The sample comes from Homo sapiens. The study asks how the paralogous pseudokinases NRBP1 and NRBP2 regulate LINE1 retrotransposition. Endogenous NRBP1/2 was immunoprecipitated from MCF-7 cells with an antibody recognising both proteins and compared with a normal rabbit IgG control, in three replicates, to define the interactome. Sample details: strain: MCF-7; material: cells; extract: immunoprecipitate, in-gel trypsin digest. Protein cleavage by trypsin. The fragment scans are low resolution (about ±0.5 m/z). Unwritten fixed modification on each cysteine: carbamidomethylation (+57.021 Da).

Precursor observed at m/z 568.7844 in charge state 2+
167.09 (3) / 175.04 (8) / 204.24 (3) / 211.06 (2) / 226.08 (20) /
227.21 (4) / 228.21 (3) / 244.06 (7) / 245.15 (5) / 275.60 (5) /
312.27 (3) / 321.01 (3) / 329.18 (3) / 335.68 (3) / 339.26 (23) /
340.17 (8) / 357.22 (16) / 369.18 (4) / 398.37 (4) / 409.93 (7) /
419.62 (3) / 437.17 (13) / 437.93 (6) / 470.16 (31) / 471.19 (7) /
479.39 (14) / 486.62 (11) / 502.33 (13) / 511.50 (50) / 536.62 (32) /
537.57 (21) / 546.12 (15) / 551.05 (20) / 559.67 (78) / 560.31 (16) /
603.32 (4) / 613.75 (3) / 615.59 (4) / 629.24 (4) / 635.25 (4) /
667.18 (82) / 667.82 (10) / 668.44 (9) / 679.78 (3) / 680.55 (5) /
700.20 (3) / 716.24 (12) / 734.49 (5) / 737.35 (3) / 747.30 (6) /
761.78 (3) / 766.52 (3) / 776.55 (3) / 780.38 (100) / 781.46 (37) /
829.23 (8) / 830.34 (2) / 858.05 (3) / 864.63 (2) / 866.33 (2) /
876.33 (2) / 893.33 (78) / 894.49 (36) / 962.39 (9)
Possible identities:
  DKLITEM[+15.9949]DR [99%]
Monoisotopic mass: 1135.5543 Da
Error: -0.1 ppm
Intensity explained: 68%
Bonds covered: 6 of 8
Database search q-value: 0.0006
Protein: Golgin subfamily B member 1 (GOLGB1, Q14789)
Matched peaks: 175.04 (y1); 226.08 (b2-18); 244.06 (b2); 329.18 (a3); 339.26 (b3-18); 357.22 (b3); 437.17 (y3); 470.16 (b4); 471.19 (b4 M+1); 502.33 (y8-18^2); 511.50 (y8^2); 559.67 (prec-18^2); 667.18 (y5); 700.20 (b6); 780.38 (y6); 781.46 (y6 M+1); 876.33 (y7-17); 893.33 (y7); 894.49 (y7 M+1); 962.39 (b8)